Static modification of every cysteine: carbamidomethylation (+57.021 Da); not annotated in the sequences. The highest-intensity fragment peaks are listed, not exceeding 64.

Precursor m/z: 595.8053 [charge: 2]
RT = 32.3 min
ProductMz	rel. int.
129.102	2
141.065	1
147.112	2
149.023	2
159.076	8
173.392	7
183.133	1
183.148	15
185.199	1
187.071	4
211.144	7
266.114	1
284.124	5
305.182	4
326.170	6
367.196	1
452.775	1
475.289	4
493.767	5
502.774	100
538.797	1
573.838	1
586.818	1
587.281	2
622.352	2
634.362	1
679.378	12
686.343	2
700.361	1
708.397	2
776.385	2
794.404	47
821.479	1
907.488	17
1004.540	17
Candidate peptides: {"DAPIDGFGIGTK": 0.99}
Modified residues: none
Monoisotopic mass: 1189.5979 Da
Error: -1.6 ppm
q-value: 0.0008
Source protein: Nicotinate phosphoribosyltransferase (pncB1, A0A0D8FYM0)
Protein's organism: Ferrimicrobium acidiphilum
Neutral mass: 1189.596 Da
Stretches of unproven order: D1-A2, G8-I9, G10-T11
Ions assigned:
147.112: y_1
305.182: y_3
475.289: y_5
622.352: y_6
679.378: y_7
794.404: y_8
907.488: y_9
1004.540: y_10
502.774: y_10 2+
187.071: b_2
284.124: b_3
129.102: y_1-H2O
493.767: y_10-H2O 2+
266.114: b_3-H2O
159.076: a_2
183.148: int PI-CO
211.144: int PI
326.170: int PID
587.281: int PIDGFG

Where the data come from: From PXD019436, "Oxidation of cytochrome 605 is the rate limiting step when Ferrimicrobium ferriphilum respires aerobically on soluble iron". Organism(s): Ferrimicrobium acidiphilum DSM 19497. Experimental condition: run type: fraction series; strain: DSM 19497; material: cells; fraction: basic reverse phase fraction 07. Proteins were proteolysed with trypsin. The mass spectrometer used was Orbitrap Fusion, with HCD as the fragmentation method.